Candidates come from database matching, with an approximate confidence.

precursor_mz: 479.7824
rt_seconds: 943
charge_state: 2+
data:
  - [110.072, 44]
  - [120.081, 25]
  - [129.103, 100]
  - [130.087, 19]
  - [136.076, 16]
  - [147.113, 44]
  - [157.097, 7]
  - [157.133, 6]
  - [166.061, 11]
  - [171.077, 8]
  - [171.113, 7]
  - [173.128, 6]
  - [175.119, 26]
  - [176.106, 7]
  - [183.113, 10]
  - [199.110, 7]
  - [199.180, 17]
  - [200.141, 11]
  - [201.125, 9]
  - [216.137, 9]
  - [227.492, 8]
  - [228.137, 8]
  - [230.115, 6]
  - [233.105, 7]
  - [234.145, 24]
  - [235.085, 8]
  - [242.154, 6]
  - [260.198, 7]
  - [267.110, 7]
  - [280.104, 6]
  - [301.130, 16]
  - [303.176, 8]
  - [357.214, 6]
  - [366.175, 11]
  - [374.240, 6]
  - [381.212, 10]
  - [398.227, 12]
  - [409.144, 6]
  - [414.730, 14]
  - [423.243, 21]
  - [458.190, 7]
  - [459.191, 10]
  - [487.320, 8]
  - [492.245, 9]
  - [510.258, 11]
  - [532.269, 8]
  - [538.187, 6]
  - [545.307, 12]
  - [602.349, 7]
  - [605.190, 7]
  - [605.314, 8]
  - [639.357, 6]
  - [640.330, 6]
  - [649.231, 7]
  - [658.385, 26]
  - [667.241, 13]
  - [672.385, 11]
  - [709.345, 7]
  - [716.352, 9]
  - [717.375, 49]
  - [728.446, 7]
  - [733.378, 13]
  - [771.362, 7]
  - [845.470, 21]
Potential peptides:
1) KLDPSGTLK (0.90)
Modifications: none | Calculated mass: 957.5495 Da | Intensity explained: 28% | Cleavages seen: 4 of 8 | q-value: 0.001 | Taxon: Bos taurus | Observed mass: 957.550 Da | Order not fixed by the main ion series: K1-L2, P4-T7
Marked peaks: {"129.103": "y1-H2O", "130.087": "y1-NH3", "147.113": "y1", "201.125": "y4-NH3++", "260.198": "y2", "357.214": "b3", "602.349": "y6", "717.375": "y7"}

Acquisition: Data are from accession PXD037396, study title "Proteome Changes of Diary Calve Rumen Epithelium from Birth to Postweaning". The sample was taken from Bos taurus. Proteolytic enzyme: trypsin. The spectra come from Q Exactive HF, and fragmentation was by HCD.